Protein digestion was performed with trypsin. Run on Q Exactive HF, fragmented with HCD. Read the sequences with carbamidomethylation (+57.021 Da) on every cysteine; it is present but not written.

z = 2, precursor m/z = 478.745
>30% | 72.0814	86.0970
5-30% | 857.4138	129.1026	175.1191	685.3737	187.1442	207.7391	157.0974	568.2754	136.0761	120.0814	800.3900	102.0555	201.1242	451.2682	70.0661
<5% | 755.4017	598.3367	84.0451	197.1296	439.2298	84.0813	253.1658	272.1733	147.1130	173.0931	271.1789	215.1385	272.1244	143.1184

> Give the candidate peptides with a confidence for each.
VGDSFYIR
Confidence in the match: 99%
Lower-ranked matches: -

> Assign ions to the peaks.
175.1191 [y1 +R]; 451.2682 [y3 +YI]; 598.3367 [y4 +F]; 685.3737 [y5 +S]; 800.3900 [y6 +D]; 857.4138 [y7 +G]; 157.0974 [b2 +VG]; 272.1244 [b3 +D]; 271.1789 [y2-17]; 129.1026 [a2]; 72.0814 [imm V]; 86.0970 [imm L/I]; 120.0814 [imm F]; 136.0761 [imm Y]

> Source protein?
Tight junction protein ZO-3 (TJP3, O95049), residues 474 to 481 (other genes whose proteins hold it: 1).

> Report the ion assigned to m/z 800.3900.
That's y6 at m/z 800.3900, in other words the last 6 residues (DSFYIR), charge 1+.

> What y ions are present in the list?
y1, y3, y4, y5, y6 and y7.